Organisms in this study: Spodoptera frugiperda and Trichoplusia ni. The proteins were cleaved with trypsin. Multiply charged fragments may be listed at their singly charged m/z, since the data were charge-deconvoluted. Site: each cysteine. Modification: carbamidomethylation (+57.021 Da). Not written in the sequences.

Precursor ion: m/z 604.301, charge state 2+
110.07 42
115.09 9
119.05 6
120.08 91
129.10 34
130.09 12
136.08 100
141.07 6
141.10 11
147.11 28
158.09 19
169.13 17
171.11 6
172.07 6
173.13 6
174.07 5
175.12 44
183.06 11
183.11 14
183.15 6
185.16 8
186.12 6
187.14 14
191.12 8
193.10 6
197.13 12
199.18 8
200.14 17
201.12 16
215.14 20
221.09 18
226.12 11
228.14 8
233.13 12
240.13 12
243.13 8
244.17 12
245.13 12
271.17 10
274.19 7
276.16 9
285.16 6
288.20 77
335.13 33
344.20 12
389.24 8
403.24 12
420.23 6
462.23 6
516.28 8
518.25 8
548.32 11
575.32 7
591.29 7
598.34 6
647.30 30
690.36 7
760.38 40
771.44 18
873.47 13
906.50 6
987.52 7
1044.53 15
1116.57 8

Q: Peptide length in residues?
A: Peptide length = 10 residues.

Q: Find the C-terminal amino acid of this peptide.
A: R, arginine.

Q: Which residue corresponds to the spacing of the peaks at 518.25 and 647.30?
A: Measured gap 129.05 versus residue mass 129.04: a match to glutamate (E).

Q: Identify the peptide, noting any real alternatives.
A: YGNLLEDDLR
Chance of being right: 99%

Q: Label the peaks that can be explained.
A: 136.08 [Y immonium], 158.09 [y1-17], 172.07 [int GN], 175.12 [y1], 193.10 [a2], 200.14 [int NL-28], 215.14 [int LE-28], 221.09 [b2], 228.14 [int NL], 243.13 [int LE], 271.17 [y2-17], 285.16 [int GNL], 288.20 [y2], 335.13 [b3], 518.25 [y4], 647.30 [y5], 760.38 [y6], 873.47 [y7], 1044.53 [y9]

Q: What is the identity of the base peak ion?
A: The peak at m/z 136.08 is the ion Y immonium, which here means the immonium ion of tyrosine.

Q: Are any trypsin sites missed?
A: It has none.

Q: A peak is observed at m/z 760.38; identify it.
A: The signal at m/z 760.38 is annotated y6: the last 6 residues (LEDDLR), charge 1+.

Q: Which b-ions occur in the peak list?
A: b2 and b3.